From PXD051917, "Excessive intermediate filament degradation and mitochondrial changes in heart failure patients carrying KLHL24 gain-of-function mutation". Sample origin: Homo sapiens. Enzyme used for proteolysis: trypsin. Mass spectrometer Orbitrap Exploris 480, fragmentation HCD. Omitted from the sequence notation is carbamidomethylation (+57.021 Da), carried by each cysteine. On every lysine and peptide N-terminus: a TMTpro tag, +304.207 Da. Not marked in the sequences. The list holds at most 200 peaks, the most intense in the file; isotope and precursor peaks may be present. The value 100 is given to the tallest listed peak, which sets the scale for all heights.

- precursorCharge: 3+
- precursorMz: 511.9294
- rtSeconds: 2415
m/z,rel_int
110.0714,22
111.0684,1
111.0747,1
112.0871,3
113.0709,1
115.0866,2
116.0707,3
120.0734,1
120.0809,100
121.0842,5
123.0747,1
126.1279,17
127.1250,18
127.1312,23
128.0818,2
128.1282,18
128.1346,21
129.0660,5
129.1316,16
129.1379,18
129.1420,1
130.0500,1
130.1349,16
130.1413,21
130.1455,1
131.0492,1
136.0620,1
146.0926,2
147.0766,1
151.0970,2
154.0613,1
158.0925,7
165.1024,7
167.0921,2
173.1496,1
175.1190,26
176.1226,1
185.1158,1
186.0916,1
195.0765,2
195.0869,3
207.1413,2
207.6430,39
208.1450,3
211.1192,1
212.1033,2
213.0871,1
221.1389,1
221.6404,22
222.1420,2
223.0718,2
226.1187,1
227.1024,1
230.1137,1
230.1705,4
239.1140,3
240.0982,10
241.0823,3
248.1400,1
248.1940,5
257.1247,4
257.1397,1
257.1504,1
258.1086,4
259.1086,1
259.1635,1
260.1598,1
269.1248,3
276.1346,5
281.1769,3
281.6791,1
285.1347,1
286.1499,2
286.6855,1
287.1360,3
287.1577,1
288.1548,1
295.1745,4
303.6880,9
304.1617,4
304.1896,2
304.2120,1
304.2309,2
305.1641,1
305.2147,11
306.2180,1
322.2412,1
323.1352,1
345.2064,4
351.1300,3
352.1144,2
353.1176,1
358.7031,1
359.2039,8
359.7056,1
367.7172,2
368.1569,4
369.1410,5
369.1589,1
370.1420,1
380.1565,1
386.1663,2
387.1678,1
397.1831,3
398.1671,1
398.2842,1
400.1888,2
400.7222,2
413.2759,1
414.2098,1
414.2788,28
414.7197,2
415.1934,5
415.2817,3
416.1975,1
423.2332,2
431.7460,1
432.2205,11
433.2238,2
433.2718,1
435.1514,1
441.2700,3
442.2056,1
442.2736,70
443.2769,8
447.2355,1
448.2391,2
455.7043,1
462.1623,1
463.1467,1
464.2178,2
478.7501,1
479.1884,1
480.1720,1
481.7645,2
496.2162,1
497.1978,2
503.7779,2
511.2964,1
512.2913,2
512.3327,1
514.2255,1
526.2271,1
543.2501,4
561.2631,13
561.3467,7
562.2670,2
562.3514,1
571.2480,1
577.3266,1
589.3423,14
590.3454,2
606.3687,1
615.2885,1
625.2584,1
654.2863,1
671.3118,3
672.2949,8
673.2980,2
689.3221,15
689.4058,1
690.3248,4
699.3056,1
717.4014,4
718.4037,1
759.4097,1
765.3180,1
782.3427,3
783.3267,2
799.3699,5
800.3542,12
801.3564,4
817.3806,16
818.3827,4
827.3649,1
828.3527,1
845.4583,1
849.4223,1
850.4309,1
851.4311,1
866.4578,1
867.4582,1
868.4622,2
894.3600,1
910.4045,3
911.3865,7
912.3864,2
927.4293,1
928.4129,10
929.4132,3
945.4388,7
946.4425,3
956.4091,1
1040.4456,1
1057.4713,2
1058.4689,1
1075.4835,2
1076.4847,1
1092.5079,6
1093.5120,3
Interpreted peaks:
- 175.1190: y1 +R
- 304.1617: y2 +E
- 432.2205: y3 +Q
- 561.2631: y4 +E
- 689.3221: y5 +Q
- 817.3806: y6 +Q
- 945.4388: y7 +Q
- 1092.5079: y8 +F
- 442.2736: b1 +H
- 221.6404: b1 2+
- 589.3423: b2 +F
- 295.1745: b2 2+
- 717.4014: b3 +Q
- 359.2039: b3 2+
- 845.4583: b4 +Q
- 423.2332: b4 2+
- 158.0925: y1-NH3
- 286.1499: y2-H2O
- 287.1360: y2-NH3
- 414.2098: y3-H2O
- 415.1934: y3-NH3
- 543.2501: y4-H2O
- 671.3118: y5-H2O
- 672.2949: y5-NH3
- 799.3699: y6-H2O
- 800.3542: y6-NH3
- 400.1888: y6-H2O 2+
- 927.4293: y7-H2O
- 928.4129: y7-NH3
- 464.2178: y7-H2O 2+
- 1075.4835: y8-NH3
- 414.7197: b4-NH3 2+
- 478.7501: b5-NH3 2+
- 414.2788: a1
- 561.3467: a2
- 689.4058: a3
- 230.1137: internal QE-CO
- 240.0982: internal QE-H2O
- 248.1400: internal FQ-CO
- 257.1247: internal QQ
- 258.1086: internal QE
- 276.1346: internal FQ
- 368.1569: internal QQE-H2O
- 386.1663: internal QQE
- 514.2255: internal QQQE
- 110.0714: immonium H
- 112.0871: immonium R-NH3
- 120.0809: immonium F
- 305.2147: intact tag
- 126.1279: reporter
- 127.1250: reporter
- 127.1312: reporter
- 128.1282: reporter
- 128.1346: reporter
- 129.1316: reporter
- 129.1379: reporter
- 129.1420: reporter
- 130.1349: reporter
- 130.1413: reporter
- 130.1455: reporter
- 111.0747: immonium H isotope
- 121.0842: immonium F isotope
- 176.1226: y1 isotope
- 222.1420: b1 2+ isotope
- 306.2180: intact tag isotope
- 359.7056: b3 2+ isotope
- 369.1589: internal QQE-H2O isotope
- 387.1678: internal QQE isotope
- 415.2817: a1 isotope
- 416.1975: y3-NH3 isotope
- 433.2238: y3 isotope
- 443.2769: b1 isotope
- 562.2670: y4 isotope
- 562.3514: a2 isotope
- 590.3454: b2 isotope
- 673.2980: y5-NH3 isotope
- 690.3248: y5 isotope
- 718.4037: b3 isotope
- 801.3564: y6-NH3 isotope
- 818.3827: y6 isotope
- 929.4132: y7-NH3 isotope
- 946.4425: y7 isotope
- 1076.4847: y8-NH3 isotope
- 1093.5120: y8 isotope
Sequence: HFQQQEQER
ID confidence: high
Also possible: none found
Mods: only the fixed ones
Formula: C59[13C]7H101N19[15N]2O21
Theoretical neutral mass: 1532.7656 Da
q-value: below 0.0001
Source protein: MAP7 domain-containing protein 1 (MAP7D1, Q3KQU3)
Location: 697-705
Neutral mass: 1532.766 Da
Order not shown by the fragments: none